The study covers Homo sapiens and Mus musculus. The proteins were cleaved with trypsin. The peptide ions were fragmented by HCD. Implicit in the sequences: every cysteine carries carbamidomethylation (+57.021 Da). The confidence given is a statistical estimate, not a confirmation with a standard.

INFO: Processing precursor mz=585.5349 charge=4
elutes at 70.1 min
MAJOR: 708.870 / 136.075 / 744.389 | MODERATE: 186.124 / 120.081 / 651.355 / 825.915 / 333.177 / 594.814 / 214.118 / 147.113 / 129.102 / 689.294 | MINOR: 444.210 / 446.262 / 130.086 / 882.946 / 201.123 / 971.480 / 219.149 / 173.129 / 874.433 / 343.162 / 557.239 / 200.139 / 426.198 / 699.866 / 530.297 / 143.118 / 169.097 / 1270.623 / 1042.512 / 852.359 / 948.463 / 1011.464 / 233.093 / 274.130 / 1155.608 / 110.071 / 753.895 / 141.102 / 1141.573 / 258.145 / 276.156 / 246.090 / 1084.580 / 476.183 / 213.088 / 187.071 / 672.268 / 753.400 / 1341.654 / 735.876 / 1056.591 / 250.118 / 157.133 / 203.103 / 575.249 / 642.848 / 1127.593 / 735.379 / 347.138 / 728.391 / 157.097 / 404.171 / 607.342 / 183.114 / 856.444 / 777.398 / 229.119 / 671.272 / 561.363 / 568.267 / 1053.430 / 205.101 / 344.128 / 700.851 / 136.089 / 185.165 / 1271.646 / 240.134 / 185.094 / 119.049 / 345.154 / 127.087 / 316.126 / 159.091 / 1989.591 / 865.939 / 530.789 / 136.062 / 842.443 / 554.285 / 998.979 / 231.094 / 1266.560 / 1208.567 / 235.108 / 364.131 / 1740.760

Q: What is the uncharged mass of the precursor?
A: 2338.110 Da, obtained as 4 × (m/z − 1.00728).

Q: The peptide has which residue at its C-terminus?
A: Residue: lysine (K).

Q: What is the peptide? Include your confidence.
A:
* NVETMNYADIERTINELGEK (0.99)

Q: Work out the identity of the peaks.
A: 708.870 = y12++ | 136.075 = imm. Y | 744.389 = y13++ | 186.124 = a2+ | 651.355 = y11++ | 825.915 = y14++ | 333.177 = y3+ | 594.814 = y10++ | 214.118 = b2+ | 147.113 = y1+ | 129.102 = y1-H2O+ | 689.294 = b6+ | 444.210 = b4+ | 446.262 = y4+ | 130.086 = y1-NH3+ | 882.946 = y15++ | 201.123 = int. VE-CO | 874.433 = y15-NH3++ | 343.162 = b3+ | 557.239 = b5-H2O+ | 426.198 = b4-H2O+ | 699.866 = y12-H2O++ | 530.297 = y9++ | 852.359 = b7+ | 948.463 = y16++ | 258.145 = y2-H2O+ | 276.156 = y2+ | 246.090 = int. MN | 476.183 = int. ETMN | 187.071 = int. AD | 672.268 = b6-NH3+ | 735.876 = y13-NH3++ | 575.249 = b5+ | 642.848 = y11-NH3++ | 735.379 = y13-H2O++ | 347.138 = int. TMN | 229.119 = int. VE | 998.979 = y17++ | 235.108 = int. YA

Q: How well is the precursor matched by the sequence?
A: Expected m/z 585.5350; deviation -0.3 ppm.

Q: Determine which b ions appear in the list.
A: b2, b3, b4, b5, b6 and b7.